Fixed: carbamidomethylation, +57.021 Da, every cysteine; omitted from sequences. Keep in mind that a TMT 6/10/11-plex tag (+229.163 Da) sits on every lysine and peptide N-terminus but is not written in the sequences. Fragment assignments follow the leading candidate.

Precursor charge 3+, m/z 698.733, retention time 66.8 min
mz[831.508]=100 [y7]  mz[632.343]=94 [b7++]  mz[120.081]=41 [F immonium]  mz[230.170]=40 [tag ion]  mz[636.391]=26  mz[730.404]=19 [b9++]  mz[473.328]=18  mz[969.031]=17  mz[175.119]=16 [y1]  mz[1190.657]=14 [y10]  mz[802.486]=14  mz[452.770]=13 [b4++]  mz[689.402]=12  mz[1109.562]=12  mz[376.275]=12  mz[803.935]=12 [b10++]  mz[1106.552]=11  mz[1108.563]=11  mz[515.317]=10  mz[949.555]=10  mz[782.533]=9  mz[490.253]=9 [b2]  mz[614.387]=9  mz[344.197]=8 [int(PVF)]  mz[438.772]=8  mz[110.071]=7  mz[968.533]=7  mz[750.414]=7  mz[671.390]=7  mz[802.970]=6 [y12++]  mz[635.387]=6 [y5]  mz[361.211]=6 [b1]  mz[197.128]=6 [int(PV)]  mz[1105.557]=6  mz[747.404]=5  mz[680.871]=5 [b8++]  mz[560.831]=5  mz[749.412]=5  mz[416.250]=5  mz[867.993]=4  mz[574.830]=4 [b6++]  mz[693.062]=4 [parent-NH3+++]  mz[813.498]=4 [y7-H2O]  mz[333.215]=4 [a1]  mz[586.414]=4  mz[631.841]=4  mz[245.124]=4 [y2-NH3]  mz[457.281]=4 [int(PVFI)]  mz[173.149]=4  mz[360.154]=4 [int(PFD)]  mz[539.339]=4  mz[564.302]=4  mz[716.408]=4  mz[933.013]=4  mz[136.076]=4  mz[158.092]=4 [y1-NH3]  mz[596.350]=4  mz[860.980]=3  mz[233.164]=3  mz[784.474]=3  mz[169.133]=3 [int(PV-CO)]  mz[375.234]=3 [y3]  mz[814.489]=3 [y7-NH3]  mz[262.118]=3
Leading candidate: MEGKPFDPVFILSR
Match confidence: secure
Share of listed intensity explained: 61%
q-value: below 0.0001
Order not fixed by the main ion series: G3-K4, P5-F6, L12-S13

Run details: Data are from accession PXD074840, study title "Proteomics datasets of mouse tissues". The biological source of the sample is Mus musculus. Sample details: strain: C57BL/6N; sex: male and female mixed in TMT set. Proteolysis: trypsin. MS/MS on Orbitrap Exploris 240, fragmentation by HCD.